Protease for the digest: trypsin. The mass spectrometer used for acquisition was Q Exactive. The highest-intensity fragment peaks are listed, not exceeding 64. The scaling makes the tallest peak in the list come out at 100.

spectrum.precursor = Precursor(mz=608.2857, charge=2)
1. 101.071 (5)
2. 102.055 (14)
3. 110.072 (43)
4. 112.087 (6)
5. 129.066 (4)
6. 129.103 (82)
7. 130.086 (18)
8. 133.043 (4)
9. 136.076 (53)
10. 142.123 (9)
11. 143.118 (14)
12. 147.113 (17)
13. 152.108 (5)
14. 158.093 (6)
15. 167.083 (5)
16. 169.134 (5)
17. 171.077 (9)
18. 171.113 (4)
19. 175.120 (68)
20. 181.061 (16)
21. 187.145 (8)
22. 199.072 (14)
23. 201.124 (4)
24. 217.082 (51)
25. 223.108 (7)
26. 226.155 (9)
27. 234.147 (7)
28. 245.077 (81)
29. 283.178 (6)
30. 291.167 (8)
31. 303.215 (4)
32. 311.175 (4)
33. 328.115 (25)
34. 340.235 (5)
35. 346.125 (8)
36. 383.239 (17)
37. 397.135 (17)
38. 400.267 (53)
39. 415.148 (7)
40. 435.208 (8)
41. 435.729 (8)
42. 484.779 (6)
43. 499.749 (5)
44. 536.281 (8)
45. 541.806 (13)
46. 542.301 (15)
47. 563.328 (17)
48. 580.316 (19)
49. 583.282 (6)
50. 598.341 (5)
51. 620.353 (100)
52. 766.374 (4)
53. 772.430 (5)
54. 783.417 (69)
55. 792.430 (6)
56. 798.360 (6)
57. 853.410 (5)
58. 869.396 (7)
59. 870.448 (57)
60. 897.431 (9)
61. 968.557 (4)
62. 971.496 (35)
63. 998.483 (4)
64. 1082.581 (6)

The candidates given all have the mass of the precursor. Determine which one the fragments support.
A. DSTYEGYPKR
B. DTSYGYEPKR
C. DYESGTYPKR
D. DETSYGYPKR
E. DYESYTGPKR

D; DETSYGYPKR.

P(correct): 0.99
Fragment ions:
175.120,y1
303.215,y2
400.267,y3
563.328,y4
620.353,y5
783.417,y6
870.448,y7
435.729,y7++
971.496,y8
245.077,b2
346.125,b3
158.093,y1-NH3
383.239,y3-NH3
328.115,b3-H2O
415.148,b4-H2O
217.082,a2
226.155,internal PK
102.055,Imm-E
112.087,Imm-R-NH3
136.076,Imm-Y